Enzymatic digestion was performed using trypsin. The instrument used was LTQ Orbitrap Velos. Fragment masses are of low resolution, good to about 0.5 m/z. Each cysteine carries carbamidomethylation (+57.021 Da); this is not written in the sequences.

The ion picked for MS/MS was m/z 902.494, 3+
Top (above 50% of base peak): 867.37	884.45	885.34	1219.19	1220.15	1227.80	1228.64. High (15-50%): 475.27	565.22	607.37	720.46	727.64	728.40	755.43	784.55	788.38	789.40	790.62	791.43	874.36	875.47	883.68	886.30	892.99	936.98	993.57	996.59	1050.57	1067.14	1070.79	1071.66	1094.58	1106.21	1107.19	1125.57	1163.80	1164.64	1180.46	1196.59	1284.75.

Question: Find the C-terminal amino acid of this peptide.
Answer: Lysine [K].

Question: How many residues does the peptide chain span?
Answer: 23 amino acid residues.

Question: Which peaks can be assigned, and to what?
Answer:
mz,ion
475.27,y4
607.37,y5
720.46,y6
996.59,y8
1125.57,y9
1196.59,y10
1228.64,y21^2
1284.75,y22^2
565.22,b5
791.43,b7
1180.46,b10
755.43,b13^2
936.98,b16^2
993.57,b17^2

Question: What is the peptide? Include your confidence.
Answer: HIQDAPEEFISELAEYLIK[Label:2H(4)]PLNK[Label:2H(4)]
Confidence: 99%
Runners-up: none

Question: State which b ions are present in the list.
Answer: b5, b7, b10, b13, b16 and b17.